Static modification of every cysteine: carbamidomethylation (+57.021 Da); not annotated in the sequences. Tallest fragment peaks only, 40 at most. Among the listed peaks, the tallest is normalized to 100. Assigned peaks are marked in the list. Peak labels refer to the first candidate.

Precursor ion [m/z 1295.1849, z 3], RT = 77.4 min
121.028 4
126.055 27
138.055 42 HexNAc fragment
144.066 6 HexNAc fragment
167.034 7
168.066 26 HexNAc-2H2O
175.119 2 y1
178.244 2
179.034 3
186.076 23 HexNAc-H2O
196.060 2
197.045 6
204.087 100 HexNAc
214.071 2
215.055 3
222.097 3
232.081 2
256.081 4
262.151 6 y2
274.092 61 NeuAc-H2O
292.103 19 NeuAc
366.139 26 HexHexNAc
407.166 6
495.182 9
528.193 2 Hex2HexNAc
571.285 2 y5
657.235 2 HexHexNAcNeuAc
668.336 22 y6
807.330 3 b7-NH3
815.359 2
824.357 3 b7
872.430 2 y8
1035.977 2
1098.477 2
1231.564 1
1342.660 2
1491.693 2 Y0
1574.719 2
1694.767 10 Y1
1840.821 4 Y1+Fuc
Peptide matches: {"FEN[Glycan:HexNAc5Hex4Fuc1NeuAc2]QTGFPPPDSR": "fairly confident, 90%"}
Mods: an N-glycan of composition HexNAc5Hex4Fuc1NeuAc2 on N3; Molecular formula: C158H243N25O87; Error: -0.8 ppm; Explained intensity: 80%; Organism: Homo sapiens; Neutral mass: 3882.533 Da; Order not shown by the fragments: F1-T5, G6-F7, P9-D11

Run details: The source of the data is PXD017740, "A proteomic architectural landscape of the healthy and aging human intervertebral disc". Material from Homo sapiens was analysed. Conditions of this sample: material: intervertebral disc; extract: 4M guanidine hydrochloride extract, tryptic peptides; fraction: high pH reversed-phase fraction 2. Proteolytic enzyme: trypsin. The fragmentation method was HCD, and the measurements were made on Orbitrap Fusion Lumos.